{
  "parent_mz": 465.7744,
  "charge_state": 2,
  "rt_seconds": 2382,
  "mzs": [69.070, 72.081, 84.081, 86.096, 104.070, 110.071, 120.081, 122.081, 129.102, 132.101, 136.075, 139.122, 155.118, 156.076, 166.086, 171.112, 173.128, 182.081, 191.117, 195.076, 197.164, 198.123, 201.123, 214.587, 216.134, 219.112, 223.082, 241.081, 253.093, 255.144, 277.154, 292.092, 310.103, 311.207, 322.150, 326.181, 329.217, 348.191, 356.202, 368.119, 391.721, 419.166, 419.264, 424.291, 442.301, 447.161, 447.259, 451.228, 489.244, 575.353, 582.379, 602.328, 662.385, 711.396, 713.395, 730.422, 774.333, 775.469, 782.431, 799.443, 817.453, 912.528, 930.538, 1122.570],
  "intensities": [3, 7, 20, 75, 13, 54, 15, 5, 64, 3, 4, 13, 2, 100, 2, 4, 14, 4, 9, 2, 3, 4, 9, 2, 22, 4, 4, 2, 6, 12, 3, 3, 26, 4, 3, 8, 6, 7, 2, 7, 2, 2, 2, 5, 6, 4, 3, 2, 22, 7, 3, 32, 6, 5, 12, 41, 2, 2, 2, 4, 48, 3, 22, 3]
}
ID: ISKLYAVH, high
Chemical formula: C44H71N11O11; Calculated mass: 929.5335 Da; Error: +0.9 ppm; Matched intensity: 70%; Bonds covered: 7 of 7; Protein: T-complex protein 1 subunit theta (CCT8, P50990); Precursor neutral mass: 929.534 Da; Residues the ladder does not order: none
Identified fragments: 156.076: y1 +H, 255.144: y2 +V, 326.181: y3 +A, 489.244: y4 +Y, 602.328: y5 +L, 730.422: y6 +K, 817.453: y7 +S, 201.123: b2 +IS, 329.217: b3 +K, 442.301: b4 +L, 775.469: b7 +YAV, 713.395: y6-NH3, 799.443: y7-H2O, 311.207: b3-H2O, 424.291: b4-H2O, 173.128: a2, 930.538: parent, 171.112: int(AV), 198.123: int(SK-H2O), 216.134: int(SK), 277.154: int(LY), 348.191: int(LYA), 447.259: int(LYAV), 72.081: V immonium, 84.081: K-NH3 immonium, 86.096: L/I immonium, 110.071: H immonium, 136.075: Y immonium

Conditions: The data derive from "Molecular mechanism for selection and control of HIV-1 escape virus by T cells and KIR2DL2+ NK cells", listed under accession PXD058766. Organisms in this study: Homo sapiens and Human immunodeficiency virus 1. Conditions of this sample: strain: CD4.221-C*12:02; material: B lymphoblastoid cells; treatment: HIV-1 NL4-3 infection; genotype: virus wild type; time: 3 days post infection; extract: HLA class I peptides (W6/32 immunoprecipitation); fraction: even fraction pool. The peptides were analyzed without enzymatic digestion. Instrument used: Q Exactive HF.